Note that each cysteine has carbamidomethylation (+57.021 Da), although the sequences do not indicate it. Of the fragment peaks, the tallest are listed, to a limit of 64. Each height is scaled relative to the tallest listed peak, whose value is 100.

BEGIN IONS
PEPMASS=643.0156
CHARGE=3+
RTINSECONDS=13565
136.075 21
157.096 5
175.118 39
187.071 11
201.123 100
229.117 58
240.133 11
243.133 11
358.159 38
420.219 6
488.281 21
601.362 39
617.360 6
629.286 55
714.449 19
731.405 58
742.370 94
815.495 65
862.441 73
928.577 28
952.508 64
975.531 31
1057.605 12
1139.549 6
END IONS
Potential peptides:
- ERVEDIPLLMNELISR: 99%
Modified residues: none
Theoretical neutral mass: 1926.0244 Da
Mass error: +0.3 ppm
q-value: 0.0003
Protein match: Transcriptional regulator FleQ (fleQ, Q88ET0)
Residues: 319-334
Species: Pseudomonas putida
Observed mass: 1926.025 Da
Interpreted peaks: 175.118 y1; 201.123 internal-IS; 229.117 internal-VE; 243.133 internal-EL; 358.159 internal-EDI; 420.219 b7^2; 617.360 y5; 629.286 b5; 731.405 y6; 742.370 b6; 862.441 y7; 952.508 b8; 975.531 y8

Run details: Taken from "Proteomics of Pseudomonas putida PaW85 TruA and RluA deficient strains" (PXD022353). In terms of species, the sample is from Pseudomonas putida KT2440. Cells grown in M9 glucose + casamino acids to mid-log (OD580 ~1.0); whole-cell proteome trypsin digested; label-free LC-MS/MS on Agilent 1200 nanoLC with LTQ Orbitrap XL; MaxQuant/Perseus quantification. Experimental condition: strain: PaW85 (KT2440 isogenic); material: whole cells; genotype: truA deletion; medium: M9 glucose + casamino acids; time: mid-log phase. Protein digestion was performed with trypsin. The measurements were made on LTQ Orbitrap XL.